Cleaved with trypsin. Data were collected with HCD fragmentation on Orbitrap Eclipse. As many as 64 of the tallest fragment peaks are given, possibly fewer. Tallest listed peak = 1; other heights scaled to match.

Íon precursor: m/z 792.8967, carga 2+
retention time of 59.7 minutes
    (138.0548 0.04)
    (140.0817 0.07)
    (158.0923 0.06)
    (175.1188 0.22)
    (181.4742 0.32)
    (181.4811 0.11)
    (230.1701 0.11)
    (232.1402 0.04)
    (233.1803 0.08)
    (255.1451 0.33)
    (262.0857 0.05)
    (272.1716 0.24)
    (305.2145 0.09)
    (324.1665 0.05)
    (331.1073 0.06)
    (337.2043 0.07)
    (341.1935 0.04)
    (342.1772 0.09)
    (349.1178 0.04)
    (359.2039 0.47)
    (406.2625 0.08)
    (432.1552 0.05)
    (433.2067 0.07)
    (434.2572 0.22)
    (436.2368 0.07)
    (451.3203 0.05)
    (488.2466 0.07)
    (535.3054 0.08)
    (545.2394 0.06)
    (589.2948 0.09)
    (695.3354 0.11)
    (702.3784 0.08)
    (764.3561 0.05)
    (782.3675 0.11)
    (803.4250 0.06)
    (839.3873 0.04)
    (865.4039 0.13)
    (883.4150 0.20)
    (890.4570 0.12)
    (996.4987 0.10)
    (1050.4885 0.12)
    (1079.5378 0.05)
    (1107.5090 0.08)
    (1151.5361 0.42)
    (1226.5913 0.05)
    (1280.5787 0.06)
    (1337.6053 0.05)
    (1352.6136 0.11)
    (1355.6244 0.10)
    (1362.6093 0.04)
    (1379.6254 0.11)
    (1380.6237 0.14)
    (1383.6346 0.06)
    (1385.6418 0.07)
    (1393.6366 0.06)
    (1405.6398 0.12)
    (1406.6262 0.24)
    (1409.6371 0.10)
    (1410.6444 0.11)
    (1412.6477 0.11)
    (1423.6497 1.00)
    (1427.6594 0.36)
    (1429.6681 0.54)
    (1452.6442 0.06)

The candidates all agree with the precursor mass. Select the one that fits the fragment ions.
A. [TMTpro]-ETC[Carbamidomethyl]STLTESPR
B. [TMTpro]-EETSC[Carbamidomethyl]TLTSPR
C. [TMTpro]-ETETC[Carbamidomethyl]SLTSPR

A; [TMTpro]-ETC[Carbamidomethyl]STLTESPR.

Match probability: 99%
Marked peaks:
158.0923	y1-NH3
175.1188	y1
255.1451	y2-NH3
262.0857	int TC[Carbamidomethyl]
272.1716	y2
305.2145	whole tag
331.1073	int TC[Carbamidomethyl]S-H2O
341.1935	y3-H2O
342.1772	y3-NH3
349.1178	int TC[Carbamidomethyl]S
359.2039	y3
406.2625	a1
434.2572	b1
488.2466	y4
535.3054	b2
589.2948	y5
695.3354	b3
702.3784	y6
764.3561	b4-H2O
782.3675	b4
803.4250	y7
865.4039	b5-H2O
883.4150	b5
890.4570	y8
996.4987	b6
1050.4885	y9
1079.5378	b7-H2O
1151.5361	y10
1226.5913	b8